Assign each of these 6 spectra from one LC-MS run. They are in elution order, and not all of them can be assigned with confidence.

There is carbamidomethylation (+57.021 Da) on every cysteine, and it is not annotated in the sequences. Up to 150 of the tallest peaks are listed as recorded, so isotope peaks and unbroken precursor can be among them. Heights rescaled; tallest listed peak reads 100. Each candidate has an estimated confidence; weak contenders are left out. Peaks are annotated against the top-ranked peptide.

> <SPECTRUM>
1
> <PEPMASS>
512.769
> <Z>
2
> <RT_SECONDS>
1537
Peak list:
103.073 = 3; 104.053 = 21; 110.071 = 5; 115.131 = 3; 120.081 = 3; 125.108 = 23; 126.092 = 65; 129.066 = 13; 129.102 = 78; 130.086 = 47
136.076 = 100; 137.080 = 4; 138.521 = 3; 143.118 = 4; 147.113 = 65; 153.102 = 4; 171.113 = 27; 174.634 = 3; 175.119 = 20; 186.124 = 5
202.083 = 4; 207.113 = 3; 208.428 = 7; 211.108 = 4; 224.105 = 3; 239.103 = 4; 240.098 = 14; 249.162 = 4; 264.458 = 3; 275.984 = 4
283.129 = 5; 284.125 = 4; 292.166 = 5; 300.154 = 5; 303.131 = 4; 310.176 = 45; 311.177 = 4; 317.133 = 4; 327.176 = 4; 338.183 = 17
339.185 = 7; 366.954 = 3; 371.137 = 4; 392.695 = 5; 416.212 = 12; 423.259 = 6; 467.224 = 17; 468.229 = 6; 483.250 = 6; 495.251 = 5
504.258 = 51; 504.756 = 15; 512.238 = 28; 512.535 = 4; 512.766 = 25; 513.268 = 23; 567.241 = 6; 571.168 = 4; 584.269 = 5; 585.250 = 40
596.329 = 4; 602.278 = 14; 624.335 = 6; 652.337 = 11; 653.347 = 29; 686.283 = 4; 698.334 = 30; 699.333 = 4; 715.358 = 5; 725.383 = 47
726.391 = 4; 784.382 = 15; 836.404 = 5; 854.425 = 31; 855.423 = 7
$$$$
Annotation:
147.113 y1+
310.176 y2+
423.259 y3+
624.335 y5+
725.383 y6+
854.425 y7+
171.113 b1+
300.154 b2+
602.278 b5+
715.358 b6+
129.102 y1-H2O+
130.086 y1-NH3+
292.166 y2-H2O+
283.129 b2-NH3+
584.269 b5-H2O+
585.250 b5-NH3+
698.334 b6-NH3+
143.118 a1+
504.258 p-NH3++
512.766 p++
202.083 SN internal
303.131 TSN internal
416.212 TSNL internal
136.076 Imm-Y
137.080 Imm-Y isotope
311.177 y2+ isotope
504.756 p-NH3++ isotope
513.268 p++ isotope
699.333 b6-NH3+ isotope
726.391 y6+ isotope
855.423 y7+ isotope
Assignment: [Acetyl]-KETSNLYK - 0.90
Chemical formula: C45H73N11O16 | Calculated mass: 1023.5237 Da | Matched intensity: 64% | Neutral mass: 1023.523 Da

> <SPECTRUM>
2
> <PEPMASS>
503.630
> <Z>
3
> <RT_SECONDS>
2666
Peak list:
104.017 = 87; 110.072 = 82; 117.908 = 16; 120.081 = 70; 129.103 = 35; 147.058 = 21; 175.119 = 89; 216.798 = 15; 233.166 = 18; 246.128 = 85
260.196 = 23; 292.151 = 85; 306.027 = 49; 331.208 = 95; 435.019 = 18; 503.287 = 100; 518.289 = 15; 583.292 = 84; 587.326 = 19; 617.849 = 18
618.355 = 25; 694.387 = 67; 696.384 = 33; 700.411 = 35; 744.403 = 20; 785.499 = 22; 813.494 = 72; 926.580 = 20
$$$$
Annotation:
175.119 y1+
331.208 y3+
583.292 y5+
292.151 y5++
696.384 y6+
587.326 b5+
700.411 b6+
813.494 b7+
926.580 b8+
618.355 b11++
785.499 a7+
110.072 Imm-H
Assignment: GLRPYLLIHDGVR - 0.99
Chemical formula: C69H113N21O17 | Calculated mass: 1507.8623 Da | Matched intensity: 50% | Neutral mass: 1507.868 Da | Cleavage: one end was not made by the enzyme

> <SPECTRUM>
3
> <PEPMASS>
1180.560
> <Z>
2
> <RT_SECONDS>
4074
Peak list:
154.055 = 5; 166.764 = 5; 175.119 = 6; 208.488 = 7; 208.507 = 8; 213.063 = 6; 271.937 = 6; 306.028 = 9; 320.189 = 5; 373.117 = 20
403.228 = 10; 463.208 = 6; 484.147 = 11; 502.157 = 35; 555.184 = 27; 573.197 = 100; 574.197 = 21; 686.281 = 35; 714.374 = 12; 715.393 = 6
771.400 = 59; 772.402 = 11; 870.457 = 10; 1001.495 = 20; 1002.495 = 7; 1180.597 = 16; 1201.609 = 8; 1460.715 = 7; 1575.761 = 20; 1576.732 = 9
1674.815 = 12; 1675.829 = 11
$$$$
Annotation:
175.119 y1+
403.228 y3+
714.374 y6+
771.400 y7+
870.457 y8+
1001.495 y9+
1201.609 y11+
1460.715 y14+
1575.761 y15+
1674.815 y16+
373.117 b3+
502.157 b4+
573.197 b5+
686.281 b6+
484.147 b4-H2O+
555.184 b5-H2O+
574.197 b5+ isotope
772.402 y7+ isotope
1002.495 y9+ isotope
1675.829 y16+ isotope
Assignment: [Delta:H(2)C(2)]-EGCEAIVDTGTSLMVGPVDEVR - 0.90
Calculated mass: 2359.1036 Da | Matched intensity: 84% | Neutral mass: 2359.105 Da

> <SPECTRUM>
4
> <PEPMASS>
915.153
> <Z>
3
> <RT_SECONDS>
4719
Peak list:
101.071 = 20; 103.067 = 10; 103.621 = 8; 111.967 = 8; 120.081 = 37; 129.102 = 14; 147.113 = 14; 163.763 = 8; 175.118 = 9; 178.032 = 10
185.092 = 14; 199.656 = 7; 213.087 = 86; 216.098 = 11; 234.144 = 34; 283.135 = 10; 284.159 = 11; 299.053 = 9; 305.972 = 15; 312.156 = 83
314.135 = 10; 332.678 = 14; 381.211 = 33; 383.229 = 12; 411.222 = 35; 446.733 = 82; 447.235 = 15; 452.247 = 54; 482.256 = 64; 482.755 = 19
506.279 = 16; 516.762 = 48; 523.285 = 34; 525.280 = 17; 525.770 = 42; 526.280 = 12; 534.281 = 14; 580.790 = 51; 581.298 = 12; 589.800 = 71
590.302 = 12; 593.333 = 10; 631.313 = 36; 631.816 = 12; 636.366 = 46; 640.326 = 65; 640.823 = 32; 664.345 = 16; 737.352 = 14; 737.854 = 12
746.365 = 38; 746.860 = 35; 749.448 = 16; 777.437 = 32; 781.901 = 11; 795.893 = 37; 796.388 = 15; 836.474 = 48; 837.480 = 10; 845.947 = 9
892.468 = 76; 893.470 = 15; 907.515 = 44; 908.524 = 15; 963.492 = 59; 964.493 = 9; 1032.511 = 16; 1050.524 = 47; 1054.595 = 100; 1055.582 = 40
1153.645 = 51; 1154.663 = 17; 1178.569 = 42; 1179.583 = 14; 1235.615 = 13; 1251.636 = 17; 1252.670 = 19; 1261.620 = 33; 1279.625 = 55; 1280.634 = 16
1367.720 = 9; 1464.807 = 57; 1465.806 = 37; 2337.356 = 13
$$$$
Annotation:
147.113 y1+
234.144 y2+
381.211 y3+
452.247 y4+
523.285 y5+
636.366 y6+
749.448 y7+
836.474 y8+
907.515 y9+
1054.595 y10+
1153.645 y11+
1464.807 y14+
506.279 b4+
664.345 b6+
332.678 b6++
777.437 b7+
892.468 b8+
446.733 b8++
963.492 b9+
482.256 b9++
1050.524 b10+
525.770 b10++
1178.569 b11+
589.800 b11++
1279.625 b12+
640.326 b12++
746.365 b14++
795.893 b15++
129.102 y1-H2O+
1032.511 b10-H2O+
516.762 b10-H2O++
580.790 b11-H2O++
1261.620 b12-H2O+
631.313 b12-H2O++
737.352 b14-H2O++
1251.636 a12+
185.092 PD-CO internal
213.087 PD internal
216.098 SQ internal
312.156 PDV internal
314.135 TPD internal
411.222 PDVV internal
101.071 Imm-Q
120.081 Imm-F
447.235 b8++ isotope
482.755 b9++ isotope
590.302 b11++ isotope
631.816 b12-H2O++ isotope
640.823 b12++ isotope
737.854 b14-H2O++ isotope
746.860 b14++ isotope
796.388 b15++ isotope
837.480 y8+ isotope
893.470 b8+ isotope
908.524 y9+ isotope
964.493 b9+ isotope
1179.583 b11+ isotope
1280.634 b12+ isotope
1465.806 y14+ isotope
Assignment: [Acetyl]-RGIHSAIDASQTPDVVFASILAAFSK - 0.80
Neutral mass: 2742.437 Da

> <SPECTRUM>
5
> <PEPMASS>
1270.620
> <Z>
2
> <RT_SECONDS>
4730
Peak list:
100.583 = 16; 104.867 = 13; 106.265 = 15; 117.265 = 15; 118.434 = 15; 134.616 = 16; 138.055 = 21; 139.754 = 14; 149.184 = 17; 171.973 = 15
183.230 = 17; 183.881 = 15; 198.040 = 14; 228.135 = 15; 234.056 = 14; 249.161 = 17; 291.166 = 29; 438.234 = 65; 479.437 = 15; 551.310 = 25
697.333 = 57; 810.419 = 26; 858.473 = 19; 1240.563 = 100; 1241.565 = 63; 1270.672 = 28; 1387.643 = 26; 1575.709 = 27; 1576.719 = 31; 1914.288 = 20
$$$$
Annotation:
291.166 y3+
438.234 y4+
697.333 y7+
810.419 y8+
1240.563 y12+
1387.643 y13+
1575.709 y15+
249.161 a2+
1241.565 y12+ isotope
1576.719 y15+ isotope
Assignment: LYTTSLATLTSFPDSMLGAMFSGK at M+1 - 0.90
Chemical formula: C114H179N25O36S2 | Calculated mass: 2538.2386 Da | Matched intensity: 57% | Neutral mass: 2539.225 Da (M+1 peak)

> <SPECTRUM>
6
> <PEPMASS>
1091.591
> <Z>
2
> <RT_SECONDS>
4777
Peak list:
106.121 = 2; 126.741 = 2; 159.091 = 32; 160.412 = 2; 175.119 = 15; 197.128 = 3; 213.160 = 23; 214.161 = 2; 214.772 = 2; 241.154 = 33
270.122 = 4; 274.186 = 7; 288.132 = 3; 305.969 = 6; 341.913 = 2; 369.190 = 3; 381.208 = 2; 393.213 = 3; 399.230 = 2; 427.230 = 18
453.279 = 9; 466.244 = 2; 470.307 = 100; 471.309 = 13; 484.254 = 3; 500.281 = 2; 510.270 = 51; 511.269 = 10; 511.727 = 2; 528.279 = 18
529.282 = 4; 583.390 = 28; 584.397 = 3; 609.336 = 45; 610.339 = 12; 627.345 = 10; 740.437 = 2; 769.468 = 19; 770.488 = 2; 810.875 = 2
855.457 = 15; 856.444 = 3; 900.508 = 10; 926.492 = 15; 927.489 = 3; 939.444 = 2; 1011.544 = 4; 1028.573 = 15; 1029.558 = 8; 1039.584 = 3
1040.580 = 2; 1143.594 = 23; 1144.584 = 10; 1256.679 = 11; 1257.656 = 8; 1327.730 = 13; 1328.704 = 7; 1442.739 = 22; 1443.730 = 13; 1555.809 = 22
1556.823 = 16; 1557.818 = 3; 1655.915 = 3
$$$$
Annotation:
175.119 y1+
274.186 y2+
470.307 y4+
583.390 y5+
769.468 y6+
900.508 y7+
1028.573 y8+
1143.594 y9+
1256.679 y10+
1327.730 y11+
1442.739 y12+
1555.809 y13+
241.154 b2+
427.230 b3+
528.279 b4+
627.345 b5+
740.437 b6+
855.457 b7+
926.492 b8+
1039.584 b9+
453.279 y4-NH3+
1011.544 y8-NH3+
510.270 b4-H2O+
609.336 b5-H2O+
213.160 a2+
500.281 a4+
197.128 PV internal
270.122 WT-H2O internal
288.132 WT internal
159.091 Imm-W
214.161 a2+ isotope
471.309 y4+ isotope
511.269 b4-H2O+ isotope
529.282 b4+ isotope
584.397 y5+ isotope
610.339 b5-H2O+ isotope
927.489 b8+ isotope
1040.580 b9+ isotope
1556.823 y13+ isotope
1557.818 y13+ 2nd isotope
Assignment: [Delta:H(2)C(2)]-TLWTVLDAIDQMWLPVVR - 0.90
Calculated mass: 2181.1656 Da | Matched intensity: 88% | Neutral mass: 2181.167 Da

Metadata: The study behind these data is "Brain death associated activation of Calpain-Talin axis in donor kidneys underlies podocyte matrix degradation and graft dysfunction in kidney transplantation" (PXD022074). Origin (species): Homo sapiens. Conditions of this sample: run type: fraction series; material: kidney cortex biopsy, pooled; fraction: gel slice 18. Protein cleavage by trypsin. The instrument in this experiment was Q Exactive HF.